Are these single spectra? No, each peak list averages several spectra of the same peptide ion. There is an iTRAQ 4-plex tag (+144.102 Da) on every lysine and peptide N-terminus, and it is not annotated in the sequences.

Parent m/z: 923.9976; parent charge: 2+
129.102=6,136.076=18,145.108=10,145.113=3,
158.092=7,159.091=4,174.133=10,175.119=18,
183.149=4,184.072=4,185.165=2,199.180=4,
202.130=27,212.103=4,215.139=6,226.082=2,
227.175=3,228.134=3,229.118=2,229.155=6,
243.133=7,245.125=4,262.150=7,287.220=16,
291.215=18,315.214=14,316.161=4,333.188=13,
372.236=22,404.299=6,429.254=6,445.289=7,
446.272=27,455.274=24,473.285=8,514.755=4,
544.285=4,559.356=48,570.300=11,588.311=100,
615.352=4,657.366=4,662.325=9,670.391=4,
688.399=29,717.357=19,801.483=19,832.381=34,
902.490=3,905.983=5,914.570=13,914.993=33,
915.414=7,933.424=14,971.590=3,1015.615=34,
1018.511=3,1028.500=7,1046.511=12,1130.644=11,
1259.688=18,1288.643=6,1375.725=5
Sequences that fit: {"GLGTDEDTLIEILASR": "secure, 99%"}
PTMs: only the fixed ones
Elemental formula: C76[13C]3H135N20[15N]O29
Monoisotopic mass: 1845.9806 Da
Share of listed intensity explained: 84%
What each peak is: whole tag = 145.11 | y(1)-NH3 = 158.09 | a(1) = 174.13 | y(1) = 175.12 | int LI-CO = 199.18 | b(1) = 202.13 | int TL = 215.14 | int LI = 227.18 | int IE = 243.13 | y(2)-NH3 = 245.13 | y(2) = 262.15 | a(2) = 287.22 | b(2) = 315.21 | y(3)-NH3 = 316.16 | y(3) = 333.19 | b(3) = 372.24 | a(4) = 445.29 | y(4) = 446.27 | b(4)-H2O = 455.27 | b(4) = 473.29 | y(5) = 559.36 | b(5)-H2O = 570.30 | b(5) = 588.31 | y(6)-H2O = 670.39 | y(6) = 688.40 | b(6) = 717.36 | y(7) = 801.48 | b(7) = 832.38 | y(8) = 914.57 | parent-H2O++ = 914.99 | b(8)-H2O = 915.41 | b(8) = 933.42 | y(9) = 1015.62 | a(9) = 1018.51 | b(9)-H2O = 1028.50 | b(9) = 1046.51 | y(10) = 1130.64 | y(11) = 1259.69 | b(11) = 1288.64

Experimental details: Source organism: Plasmodium falciparum. For these spectra the fragmentation method was HCD.